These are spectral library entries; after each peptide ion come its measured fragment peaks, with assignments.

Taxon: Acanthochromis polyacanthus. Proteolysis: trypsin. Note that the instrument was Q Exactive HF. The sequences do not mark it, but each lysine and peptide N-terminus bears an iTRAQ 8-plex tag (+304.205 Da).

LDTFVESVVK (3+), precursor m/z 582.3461
102.055	7	E immonium
129.102	6	?
130.066	6	?
136.076	73	?
139.086	20	?
141.092	12	?
141.103	14	?
143.100	37	?
145.110	37	?
147.108	24	?
149.116	18	?
153.109	7	?
159.091	8	?
159.113	5	?
161.110	15	?
163.098	5	?
165.117	7	?
181.060	12	?
199.071	16	?
201.183	97	?
203.184	15	?
205.190	34	?
215.120	6	?
219.149	6	?
219.193	61	?
221.193	8	?
223.200	27	?
229.118	5	?
298.139	8	?
305.209	29	tag ion
404.278	7	?
418.293	20	b1
419.250	5	?
420.237	7	?
451.315	100	y1
508.338	5	?
533.319	24	b2
550.384	69	y2
575.304	6	?
616.355	13	b3-H2O
634.367	31	b3
753.436	7	a4
756.395	5	?
781.436	57	b4
880.503	15	b5
881.490	5	?
1078.554	16	?
Assignment confidence: 0.99

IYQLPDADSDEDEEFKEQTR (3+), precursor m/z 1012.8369
101.071	11	Q immonium
101.088	3	?
136.075	15	Y immonium
138.055	8	?
139.087	20	?
141.093	8	?
141.103	15	?
143.100	40	?
145.110	30	?
147.108	22	?
149.117	25	?
157.097	10	?
159.104	3	?
161.110	15	?
165.118	8	?
175.119	28	y1
181.098	4	?
201.183	83	?
203.184	13	?
205.190	29	?
213.086	5	?
219.193	49	?
221.193	9	?
223.202	18	?
276.167	4	y2
284.126	3	int PDA
292.130	18	?
304.162	3	?
304.226	8	?
305.210	33	tag ion
376.245	7	?
390.300	18	a1
399.150	12	int PDAD
404.225	17	y3
405.215	15	int YQL
418.295	100	b1
444.297	5	?
451.317	8	?
533.266	15	y4
581.358	24	b2
589.293	5	?
598.378	4	?
601.210	3	int PDADSD
681.421	3	a3
708.410	4	?
709.416	62	b3
794.505	4	a4
822.501	38	b4
845.281	4	?
908.931	4	y12²⁺
935.104	4	?
1001.964	4	y14²⁺
1002.447	4	?
1034.578	8	b6
1108.009	14	y16²⁺
1112.623	5	y6
1164.543	3	y17²⁺
1220.622	9	b8
1241.681	3	y7
1310.591	9	?
1366.668	7	?
1367.132	4	?
1370.692	3	?
1910.790	4	?
Assignment confidence: 0.99

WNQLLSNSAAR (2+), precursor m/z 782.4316
101.088	2	?
112.087	4	R-NH3 immonium
130.065	10	?
139.086	11	?
141.091	12	?
141.104	15	?
143.100	26	?
145.099	8	?
145.111	18	?
147.108	31	?
149.116	11	?
157.097	3	?
158.092	8	y1-NH3
159.104	3	?
160.087	4	?
161.110	9	?
163.111	3	?
165.118	7	?
170.060	3	?
175.119	45	y1
201.183	59	?
202.082	3	?
203.184	15	?
205.190	13	?
219.194	32	?
221.194	9	?
223.200	7	?
225.099	2	?
227.107	2	?
229.112	13	?
243.109	3	?
246.156	6	y2
271.102	2	?
304.265	5	?
305.211	19	tag ion
317.192	4	y3
387.147	3	?
404.225	7	y4
418.296	3	?
451.319	5	?
463.295	17	a1
491.291	25	b1
501.237	3	y5-NH3
518.269	3	y5
588.276	3	y6-NH3
605.305	24	y6
622.356	2	?
718.383	26	y7
733.391	15	b3
831.469	19	y8
846.477	14	b4
942.501	4	y9-NH3
959.532	19	y9
1056.547	8	y10-NH3
1073.569	49	y10
1242.615	7	?
1259.651	100	?
1344.654	3	?
1345.660	11	?
1415.730	3	?
1417.732	4	?
1419.743	10	?
1421.747	7	?
1423.740	9	?
Assignment confidence: 0.99

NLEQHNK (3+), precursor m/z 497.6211
101.071	12	Q immonium
102.055	13	E immonium
110.071	100	H immonium
139.087	7	?
141.092	2	?
141.102	7	?
143.100	13	?
145.110	11	?
147.107	10	?
149.116	7	?
157.097	3	?
158.081	2	?
159.104	6	?
160.088	10	?
161.111	8	?
162.094	5	?
163.098	17	?
163.111	3	?
165.118	6	?
166.102	5	?
176.113	1	?
201.183	24	?
203.183	5	?
205.191	8	?
212.878	2	?
212.897	2	?
219.194	19	?
221.104	6	?
223.201	6	?
240.098	2	?
248.114	1	?
249.098	7	?
252.108	2	int HN
253.095	2	?
304.262	2	?
305.209	10	tag ion
323.220	2	?
330.148	3	?
419.253	36	b1
451.317	16	y1
504.341	7	a2
532.338	15	b2
548.335	3	y2-NH3
565.358	19	y2
566.354	2	?
633.385	3	a3
644.351	2	b3-NH3
661.379	21	b3
678.401	2	?
702.420	6	y3
761.442	2	a4
789.438	16	b4
Assignment confidence: 0.99